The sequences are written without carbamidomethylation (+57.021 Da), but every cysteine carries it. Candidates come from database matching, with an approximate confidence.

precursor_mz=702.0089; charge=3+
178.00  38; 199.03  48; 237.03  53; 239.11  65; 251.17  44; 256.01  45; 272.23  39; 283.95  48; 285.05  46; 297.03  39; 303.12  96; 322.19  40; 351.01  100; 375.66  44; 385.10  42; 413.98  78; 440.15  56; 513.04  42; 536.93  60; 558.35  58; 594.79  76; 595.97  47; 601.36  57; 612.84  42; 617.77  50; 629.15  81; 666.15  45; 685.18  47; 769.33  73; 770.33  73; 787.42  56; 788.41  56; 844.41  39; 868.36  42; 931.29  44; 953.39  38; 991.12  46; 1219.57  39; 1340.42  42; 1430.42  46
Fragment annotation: y3 at 303.12 | y4 at 440.15 | y8 at 844.41 | y9 at 931.29 | b2 at 239.11 | b4++ at 237.03 | b6 at 629.15 | y7 or b8 at 787.42
Best hit: HTFSGVASVESASGEAFHVGK (prob. 90%)
PTMs: none
Monoisotopic mass: 2103.0021 Da
Mass error: +1.3 ppm
Backbone bonds with an ion: 7 of 20
Stretches of unproven order: H1-T2, F3-S4, G5-V6, A7-A12, G14-F17, V19-K21

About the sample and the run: Proteins were digested with trypsin. Fragmentation was done with HCD. Expect fragment mass errors of up to 0.5 m/z.